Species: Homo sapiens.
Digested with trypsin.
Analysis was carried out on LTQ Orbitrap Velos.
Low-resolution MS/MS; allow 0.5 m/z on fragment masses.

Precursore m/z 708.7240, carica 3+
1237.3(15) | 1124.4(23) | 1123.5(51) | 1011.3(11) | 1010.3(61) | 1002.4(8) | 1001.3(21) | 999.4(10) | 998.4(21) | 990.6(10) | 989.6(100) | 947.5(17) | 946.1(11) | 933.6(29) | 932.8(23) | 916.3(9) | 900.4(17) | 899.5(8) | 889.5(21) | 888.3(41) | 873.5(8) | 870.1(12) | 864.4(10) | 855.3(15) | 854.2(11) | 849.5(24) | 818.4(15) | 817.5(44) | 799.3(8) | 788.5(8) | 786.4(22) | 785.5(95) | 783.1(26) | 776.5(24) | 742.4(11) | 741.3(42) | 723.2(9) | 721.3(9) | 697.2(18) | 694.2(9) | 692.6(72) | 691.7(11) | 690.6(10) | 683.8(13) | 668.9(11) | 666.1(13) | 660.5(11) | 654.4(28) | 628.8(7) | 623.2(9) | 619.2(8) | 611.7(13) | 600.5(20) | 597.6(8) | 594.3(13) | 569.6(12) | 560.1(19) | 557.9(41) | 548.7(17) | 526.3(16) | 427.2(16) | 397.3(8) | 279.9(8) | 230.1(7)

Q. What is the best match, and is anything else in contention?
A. [Gln->pyro-Glu]-QTITKWPGDILAYKEHLK
Probability: 99%

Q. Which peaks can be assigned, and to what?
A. y3 397.3, y4 526.3, y6 817.5, y7 888.3, y8 1001.3, y9^2 557.9, y12^2 692.6, y13^2 785.5, y14^2 849.5, y15^2 900.4, y15^3 600.5, b4 427.2, b6 741.3, b9 1010.3, b10 1123.5, b11^2 619.2, b15^2 864.4, b16^2 932.8, b17^2 989.6, y6-H2O 799.3, b6-H2O 723.2, y5 or b12^2 654.4, b6 13C 742.4, y6 13C 818.4, y8 13C 1002.4, b9 13C 1011.3, b10 13C 1124.4

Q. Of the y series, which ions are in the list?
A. y3, y4, y6, y7, y8, y9, y12, y13, y14 and y15.

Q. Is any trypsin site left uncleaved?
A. The missed-cleavage count is 2, with no cut after K5 and K14.

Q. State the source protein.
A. ATP-binding cassette sub-family F member 2 (ABCF2, Q9UG63), residues 589 to 606.